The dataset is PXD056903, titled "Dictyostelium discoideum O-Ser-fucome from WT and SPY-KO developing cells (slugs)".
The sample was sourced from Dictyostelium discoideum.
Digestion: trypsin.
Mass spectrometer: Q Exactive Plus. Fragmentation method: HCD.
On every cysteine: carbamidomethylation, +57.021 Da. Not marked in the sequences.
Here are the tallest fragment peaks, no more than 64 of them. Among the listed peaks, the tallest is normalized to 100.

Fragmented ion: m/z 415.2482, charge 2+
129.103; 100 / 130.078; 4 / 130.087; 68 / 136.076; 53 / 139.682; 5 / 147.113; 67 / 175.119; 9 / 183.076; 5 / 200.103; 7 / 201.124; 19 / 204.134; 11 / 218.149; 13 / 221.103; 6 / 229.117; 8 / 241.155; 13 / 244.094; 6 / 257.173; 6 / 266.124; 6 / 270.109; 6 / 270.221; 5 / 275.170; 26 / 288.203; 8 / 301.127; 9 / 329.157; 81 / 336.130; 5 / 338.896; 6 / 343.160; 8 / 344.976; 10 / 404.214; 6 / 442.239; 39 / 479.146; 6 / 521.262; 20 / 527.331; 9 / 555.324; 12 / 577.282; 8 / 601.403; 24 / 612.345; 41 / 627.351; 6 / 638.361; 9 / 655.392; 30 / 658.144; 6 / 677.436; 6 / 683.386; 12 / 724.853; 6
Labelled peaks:
| m/z | ion |
|---|---|
| 129.103 | y(1)-H2O |
| 130.087 | y(1)-NH3 |
| 147.113 | y(1) |
| 201.124 | y(2)-NH3 |
| 218.149 | y(2) |
| 229.117 | int. DI |
| 275.170 | y(3) |
| 329.157 | b(3) |
| 442.239 | b(4) |
| 527.331 | a(5) |
| 555.324 | b(5) |
| 612.345 | b(6) |
| 655.392 | a(7) |
| 683.386 | b(7) |
Top hit: RGDIIGAK - confident
Chemical formula: C35H64N12O11
Error: +0.1 ppm
Matched intensity: 65%
Cleavages seen: 5 of 7
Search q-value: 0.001
Protein's organism: Dictyostelium discoideum
Precursor neutral mass: 828.482 Da
Order not fixed by the main ion series: R1-D3